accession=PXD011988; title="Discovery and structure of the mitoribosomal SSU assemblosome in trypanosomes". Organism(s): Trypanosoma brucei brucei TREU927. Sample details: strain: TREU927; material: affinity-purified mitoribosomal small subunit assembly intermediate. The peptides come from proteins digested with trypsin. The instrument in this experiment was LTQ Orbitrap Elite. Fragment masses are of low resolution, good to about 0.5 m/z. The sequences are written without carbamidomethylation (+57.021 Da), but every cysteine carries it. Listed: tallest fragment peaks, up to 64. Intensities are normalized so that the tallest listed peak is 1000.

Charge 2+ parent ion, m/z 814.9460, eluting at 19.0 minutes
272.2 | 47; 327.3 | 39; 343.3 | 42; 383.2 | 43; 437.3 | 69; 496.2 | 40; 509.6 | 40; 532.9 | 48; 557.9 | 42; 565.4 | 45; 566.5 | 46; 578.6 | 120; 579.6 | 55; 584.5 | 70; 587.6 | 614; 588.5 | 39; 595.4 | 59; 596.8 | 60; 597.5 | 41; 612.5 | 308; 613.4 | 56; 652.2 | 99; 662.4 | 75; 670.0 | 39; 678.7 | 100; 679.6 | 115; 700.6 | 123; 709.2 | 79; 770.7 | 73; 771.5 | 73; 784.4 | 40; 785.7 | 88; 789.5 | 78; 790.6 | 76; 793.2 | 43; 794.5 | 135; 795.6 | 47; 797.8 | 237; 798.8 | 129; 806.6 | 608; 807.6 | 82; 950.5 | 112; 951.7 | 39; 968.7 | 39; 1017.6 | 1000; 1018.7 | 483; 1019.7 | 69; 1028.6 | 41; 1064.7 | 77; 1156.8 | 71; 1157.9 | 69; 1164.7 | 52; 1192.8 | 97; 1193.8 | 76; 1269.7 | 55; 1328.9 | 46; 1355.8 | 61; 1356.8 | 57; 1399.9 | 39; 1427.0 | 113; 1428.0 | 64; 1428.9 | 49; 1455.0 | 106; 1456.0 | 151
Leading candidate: VLNERPLQNQYVR
Posterior probability: 99%
Mods: none | Elemental formula: C71H117N23O21 | Monoisotopic mass: 1627.8794 Da | Backbone bonds with an ion: 9 of 12 | Protein: Uncharacterized protein (Tb10.6k15.3290, Q38AM5) | Position in protein: 237-249 | Protein's organism: Trypanosoma brucei | Precursor neutral mass: 1627.877 Da | Order taken from the database: V1-L2, P6-Q8
Ion assignments: b3 at 327.3, y3 at 437.3, y8++ at 509.6, y4 at 565.4, a5 at 584.5, y9++ at 587.6, b5-NH3 at 595.4, b5 at 612.5, b5 13C at 613.4, y10++ at 652.2, b11++ at 678.7, y5 at 679.6, y11++ at 709.2, y6-H2O at 789.5, b8 at 950.5, b8 13C at 951.7, y8 at 1017.6, y8 13C at 1018.7, b9 at 1064.7, y9-NH3 at 1156.8, b10 at 1192.8, b10 13C at 1193.8, b11 at 1355.8, b11 13C at 1356.8, y11-NH3 at 1399.9, a12 at 1427.0, b12 at 1455.0